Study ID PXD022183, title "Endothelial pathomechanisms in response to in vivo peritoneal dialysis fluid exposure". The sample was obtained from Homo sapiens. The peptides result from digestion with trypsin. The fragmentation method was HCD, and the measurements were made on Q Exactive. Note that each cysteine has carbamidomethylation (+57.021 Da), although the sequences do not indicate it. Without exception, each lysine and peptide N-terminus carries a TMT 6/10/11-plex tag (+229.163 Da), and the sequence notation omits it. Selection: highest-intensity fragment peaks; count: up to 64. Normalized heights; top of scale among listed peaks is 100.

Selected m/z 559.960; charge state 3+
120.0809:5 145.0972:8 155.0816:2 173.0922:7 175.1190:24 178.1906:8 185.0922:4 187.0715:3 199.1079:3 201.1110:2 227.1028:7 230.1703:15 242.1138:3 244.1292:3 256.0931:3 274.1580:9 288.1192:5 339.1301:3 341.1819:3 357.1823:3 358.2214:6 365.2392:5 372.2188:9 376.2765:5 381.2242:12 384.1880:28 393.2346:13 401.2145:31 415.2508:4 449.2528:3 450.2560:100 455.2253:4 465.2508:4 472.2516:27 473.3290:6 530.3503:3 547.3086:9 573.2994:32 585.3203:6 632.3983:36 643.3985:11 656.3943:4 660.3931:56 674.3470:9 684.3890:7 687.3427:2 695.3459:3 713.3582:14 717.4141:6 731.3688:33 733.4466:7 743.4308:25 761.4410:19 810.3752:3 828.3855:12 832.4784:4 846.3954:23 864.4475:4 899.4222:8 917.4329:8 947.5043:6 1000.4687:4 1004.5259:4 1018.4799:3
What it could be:
- YGPLTADGTTAPER (99%)
Molecular formula: C70[13C]4H117N18[15N]O25 | Theoretical neutral mass: 1676.8573 Da | Intensity explained: 81% | Backbone bonds with an ion: 12 of 13 | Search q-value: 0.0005 | Protein match: Tenascin-X (TNXB, P22105) | Order not fixed by the main ion series: P12-E13
Annotated peaks: 145.10 int. TA-CO | 155.08 int. GP | 173.09 int. TA | 175.12 y1 | 187.07 int. AD | 199.11 int. PE-CO | 201.11 y3++ | 227.10 int. PE | 230.17 intact tag | 288.12 int. TAD | 357.18 y7-H2O++ | 365.24 a1 | 384.19 y3-NH3 | 393.23 b1 | 401.21 y3 | 450.26 b2 | 455.23 y4-NH3 | 472.25 y4 | 547.31 b3 | 573.30 y5 | 632.40 a4 | 660.39 b4 | 674.35 y6 | 713.36 y7-H2O | 731.37 y7 | 733.45 a5 | 743.43 b5-H2O | 761.44 b5 | 828.39 y8-H2O | 832.48 b6 | 846.40 y8 | 899.42 y9-H2O | 917.43 y9 | 947.50 b7 | 1000.47 y10-H2O | 1004.53 b8 | 1018.48 y10